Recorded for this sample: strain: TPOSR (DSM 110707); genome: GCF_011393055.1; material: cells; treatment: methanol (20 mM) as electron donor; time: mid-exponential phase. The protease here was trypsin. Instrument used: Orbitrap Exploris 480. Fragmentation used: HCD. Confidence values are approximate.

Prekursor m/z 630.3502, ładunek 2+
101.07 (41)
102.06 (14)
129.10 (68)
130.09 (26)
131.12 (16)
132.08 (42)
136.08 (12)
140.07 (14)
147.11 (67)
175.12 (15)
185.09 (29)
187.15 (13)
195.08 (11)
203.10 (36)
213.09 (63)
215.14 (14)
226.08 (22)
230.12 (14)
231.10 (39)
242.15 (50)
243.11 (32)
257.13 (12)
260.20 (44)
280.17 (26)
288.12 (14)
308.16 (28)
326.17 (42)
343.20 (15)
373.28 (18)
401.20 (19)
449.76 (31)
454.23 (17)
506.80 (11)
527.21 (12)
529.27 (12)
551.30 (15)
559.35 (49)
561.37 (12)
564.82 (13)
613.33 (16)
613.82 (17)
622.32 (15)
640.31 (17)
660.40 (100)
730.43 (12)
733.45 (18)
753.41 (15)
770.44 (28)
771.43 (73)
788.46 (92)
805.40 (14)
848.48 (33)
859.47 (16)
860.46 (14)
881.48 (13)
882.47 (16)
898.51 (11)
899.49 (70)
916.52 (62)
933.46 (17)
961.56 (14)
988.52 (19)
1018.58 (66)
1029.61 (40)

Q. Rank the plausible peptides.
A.
1. ETLQQTGEIIK, 0.99

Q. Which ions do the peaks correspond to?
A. 101.07 = Imm-Q, 102.06 = a1, 129.10 = y1-H2O, 130.09 = y1-NH3, 147.11 = y1, 187.15 = internal-TL-CO, 203.10 = a2, 213.09 = b2-H2O, 215.14 = internal-TL, 230.12 = internal-QT, 231.10 = b2, 242.15 = internal-LQ, 257.13 = internal-QQ, 260.20 = y2, 288.12 = internal-TGE, 326.17 = b3-H2O, 343.20 = internal-TLQ, 373.28 = y3, 401.20 = internal-TGEI, 449.76 = y8-H2O++, 454.23 = b4-H2O, 506.80 = y9-NH3++, 559.35 = y5, 660.40 = y6, 770.44 = y7-H2O, 771.43 = y7-NH3, 788.46 = y7, 898.51 = y8-H2O, 899.49 = y8-NH3, 916.52 = y8, 1029.61 = y9

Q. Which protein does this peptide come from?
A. Chemotaxis protein CheA (GFC01_04640, A0A6N7INS9, Desulfofundulus thermobenzoicus), residues 264 to 274.